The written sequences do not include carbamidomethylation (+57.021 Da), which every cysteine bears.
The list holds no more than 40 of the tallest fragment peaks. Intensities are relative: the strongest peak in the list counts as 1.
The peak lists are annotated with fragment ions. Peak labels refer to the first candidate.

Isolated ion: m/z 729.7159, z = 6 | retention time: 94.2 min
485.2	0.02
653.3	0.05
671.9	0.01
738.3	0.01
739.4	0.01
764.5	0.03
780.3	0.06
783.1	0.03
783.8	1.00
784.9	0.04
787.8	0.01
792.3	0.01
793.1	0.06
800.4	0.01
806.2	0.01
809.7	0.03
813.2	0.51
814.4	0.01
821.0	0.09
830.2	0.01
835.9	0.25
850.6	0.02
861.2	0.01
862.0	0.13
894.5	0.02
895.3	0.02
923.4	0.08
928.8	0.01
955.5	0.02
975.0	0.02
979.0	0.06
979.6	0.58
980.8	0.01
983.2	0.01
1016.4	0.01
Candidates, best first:
#1 TVIFPQNMYLITTRQQVKKDIGVGAQNVFDKKN(+0.98)GAYTGE	long shot
#2 TVIFPQNMYLITTRQQVKKDIGVGAQN(+0.98)VFDKKNGAYTGE	long shot
Too few site-determining ions to place the modification firmly.

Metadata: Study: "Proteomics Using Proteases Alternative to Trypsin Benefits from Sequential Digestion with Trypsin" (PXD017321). The sample analysed here came from Schizosaccharomyces pombe OY26. Peptides were fragmented with CID and the spectra were recorded on LTQ Orbitrap Elite. The fragment scans are low resolution (about ±0.5 m/z).